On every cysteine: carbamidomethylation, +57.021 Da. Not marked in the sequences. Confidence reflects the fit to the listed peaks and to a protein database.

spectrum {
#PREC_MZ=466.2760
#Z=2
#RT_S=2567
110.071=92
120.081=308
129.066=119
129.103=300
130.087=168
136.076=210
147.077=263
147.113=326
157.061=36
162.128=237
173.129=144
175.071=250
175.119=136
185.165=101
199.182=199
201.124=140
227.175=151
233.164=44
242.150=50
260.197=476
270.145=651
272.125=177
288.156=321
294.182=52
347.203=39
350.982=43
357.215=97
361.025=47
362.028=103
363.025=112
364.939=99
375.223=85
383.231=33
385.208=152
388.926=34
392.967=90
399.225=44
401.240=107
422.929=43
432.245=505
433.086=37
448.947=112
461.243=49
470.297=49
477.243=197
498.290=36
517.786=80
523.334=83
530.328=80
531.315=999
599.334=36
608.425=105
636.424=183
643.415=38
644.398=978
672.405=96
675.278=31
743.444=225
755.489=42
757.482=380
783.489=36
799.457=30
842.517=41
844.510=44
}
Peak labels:
y1: 147.113
y2: 260.197
y3: 375.223
y4: 432.245
y5: 531.315
y6: 644.398
y7: 757.482
y8: 844.510
b2: 175.071
b3: 288.156
b4: 401.240
y1-H2O: 129.103
y1-NH3: 130.087
y3-H2O: 357.215
b2-H2O: 157.061
b3-H2O: 270.145
b4-H2O: 383.231
a2: 147.077
internal-SL-CO: 173.129
internal-LL-CO: 199.182
internal-SL: 201.124
internal-LL: 227.175
internal-VGN[+0.9840]: 272.125
internal-LVGN[+0.9840]: 385.208
Interpretation: SSLLVGN[+0.9840]LK
Match confidence: confident
Modified residues: deamidation on N7
Molecular formula: C41H74N10O14
Precursor error: -1.2 ppm
Precursor neutral mass: 930.537 Da
Order not shown by the fragments: none

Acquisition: The sample was prepared from Homo sapiens. The protein sample was treated with trypsin for digestion. MS2 fragmentation method: HCD.